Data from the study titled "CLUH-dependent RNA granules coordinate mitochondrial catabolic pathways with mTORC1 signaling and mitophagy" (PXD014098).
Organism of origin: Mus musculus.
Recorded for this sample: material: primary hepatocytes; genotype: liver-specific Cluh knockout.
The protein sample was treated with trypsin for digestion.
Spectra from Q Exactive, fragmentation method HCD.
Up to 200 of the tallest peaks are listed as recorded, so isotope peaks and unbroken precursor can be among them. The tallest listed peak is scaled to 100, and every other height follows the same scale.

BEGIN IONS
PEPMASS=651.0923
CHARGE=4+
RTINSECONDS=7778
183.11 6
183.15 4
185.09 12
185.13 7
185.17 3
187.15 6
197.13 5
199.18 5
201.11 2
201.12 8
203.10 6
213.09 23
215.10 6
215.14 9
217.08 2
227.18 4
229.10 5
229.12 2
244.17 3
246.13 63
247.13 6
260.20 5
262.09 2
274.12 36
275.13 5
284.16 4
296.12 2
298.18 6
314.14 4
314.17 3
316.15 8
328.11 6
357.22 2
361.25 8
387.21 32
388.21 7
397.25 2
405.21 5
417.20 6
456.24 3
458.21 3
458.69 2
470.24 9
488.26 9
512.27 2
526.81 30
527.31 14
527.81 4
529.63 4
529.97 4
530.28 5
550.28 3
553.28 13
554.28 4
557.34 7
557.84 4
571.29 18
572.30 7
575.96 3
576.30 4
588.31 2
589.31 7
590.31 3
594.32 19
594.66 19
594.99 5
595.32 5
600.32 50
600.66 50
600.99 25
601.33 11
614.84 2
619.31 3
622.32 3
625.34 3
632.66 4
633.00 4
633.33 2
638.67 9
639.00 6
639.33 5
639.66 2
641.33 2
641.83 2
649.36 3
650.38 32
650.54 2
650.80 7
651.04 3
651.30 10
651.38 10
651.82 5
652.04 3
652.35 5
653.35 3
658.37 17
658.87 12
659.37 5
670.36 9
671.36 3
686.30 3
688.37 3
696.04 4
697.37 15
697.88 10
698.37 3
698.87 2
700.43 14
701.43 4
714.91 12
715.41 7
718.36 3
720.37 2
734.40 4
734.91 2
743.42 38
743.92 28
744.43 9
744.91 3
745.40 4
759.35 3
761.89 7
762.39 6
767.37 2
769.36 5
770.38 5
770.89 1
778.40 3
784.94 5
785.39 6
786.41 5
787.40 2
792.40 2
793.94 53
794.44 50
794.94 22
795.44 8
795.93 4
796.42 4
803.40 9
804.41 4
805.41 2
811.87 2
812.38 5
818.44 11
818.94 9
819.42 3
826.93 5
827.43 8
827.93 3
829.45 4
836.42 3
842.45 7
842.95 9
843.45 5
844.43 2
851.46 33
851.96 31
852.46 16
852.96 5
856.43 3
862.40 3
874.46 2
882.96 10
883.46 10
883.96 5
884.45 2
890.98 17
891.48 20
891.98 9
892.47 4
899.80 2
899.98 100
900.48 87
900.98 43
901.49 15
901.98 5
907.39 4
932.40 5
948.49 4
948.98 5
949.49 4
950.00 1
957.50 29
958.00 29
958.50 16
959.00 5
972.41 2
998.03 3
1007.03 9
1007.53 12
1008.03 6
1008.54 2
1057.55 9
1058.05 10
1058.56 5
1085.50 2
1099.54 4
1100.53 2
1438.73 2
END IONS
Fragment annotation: {"260.20": "y2 +LK", "361.25": "y3 +T", "700.43": "y6 +PLE", "557.34": "y9^2 +RKE", "614.84": "y10^2 +D", "658.37": "y11^2 +S", "714.91": "y12^2 +I", "743.42": "y13^2 +G", "793.94": "y14^2 +T", "529.63": "y14^3", "851.46": "y15^2 +D", "899.98": "y16^2 +P", "600.32": "y16^3", "957.50": "y17^2 +D", "638.67": "y17^3", "1007.03": "y18^2 +V", "1057.55": "y19^2 +T", "274.12": "b2 +C[+57.0215]L", "387.21": "b3 +L", "488.26": "b4 +T", "589.31": "b5 +T", "688.37": "b6 +V", "803.40": "b7 +D", "649.36": "y11-18^2", "734.91": "y13-17^2", "784.94": "y14-18^2", "842.45": "y15-18^2", "842.95": "y15-17^2", "890.98": "y16-18^2", "948.49": "y17-18^2", "998.03": "y18-18^2", "470.24": "b4-18", "571.29": "b5-18", "670.36": "b6-18", "785.39": "b7-18", "246.13": "a2", "183.11": "TV-18 internal", "185.09": "DP-28 internal", "187.15": "LT-28 internal", "197.13": "LT-18 internal", "199.18": "LL-28 internal", "201.12": "TV internal", "203.10": "TT internal", "213.09": "DP internal", "215.10": "VD internal", "215.14": "LT internal", "217.08": "DT internal", "227.18": "LL internal", "296.12": "PDT-18 internal", "314.14": "PDT internal", "316.15": "TVD internal", "328.11": "DPD internal", "417.20": "TTVD internal", "247.13": "a2+i", "275.13": "b2+i", "388.21": "b3+i", "529.97": "y14^3+i", "572.30": "b5-18+i", "590.31": "b5+i", "600.66": "y16^3+i", "600.99": "y16^3+2i", "601.33": "y16^3+3i", "639.00": "y17^3+i", "639.33": "y17^3+2i", "639.66": "y17^3+3i", "658.87": "y11^2+i", "659.37": "y11^2+2i", "701.43": "y6+i", "715.41": "y12^2+i", "743.92": "y13^2+i", "744.43": "y13^2+2i", "794.44": "y14^2+i", "794.94": "y14^2+2i", "795.44": "y14^2+3i", "804.41": "b7+i", "805.41": "b7+2i", "843.45": "y15-17^2+i", "851.96": "y15^2+i", "852.46": "y15^2+2i", "852.96": "y15^2+3i", "891.48": "y16-18^2+i", "891.98": "y16-18^2+2i", "900.48": "y16^2+i", "900.98": "y16^2+2i", "901.49": "y16^2+3i", "948.98": "y17-18^2+i", "949.49": "y17-18^2+2i", "958.00": "y17^2+i", "958.50": "y17^2+2i", "959.00": "y17^2+3i", "1007.53": "y18^2+i", "1008.03": "y18^2+2i", "1008.54": "y18^2+3i", "1058.05": "y19^2+i", "1058.56": "y19^2+2i"}
Candidate: C[+57.0215]LLTTVDPDTGISDRKEPLETLK - very high
Chemical formula: C111H189N29O40S | Theoretical neutral mass: 2600.3367 Da | Share of listed intensity explained: 72% | Backbone bonds with an ion: 16 of 22 | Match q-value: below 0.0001 | Source protein: Mitochondrial amidoxime-reducing component 1 (Mtarc1, Q9CW42) | Measured neutral mass: 2600.340 Da | Residues whose order the peaks leave open: C1-L2, R15-E17, P18-E20, L22-K23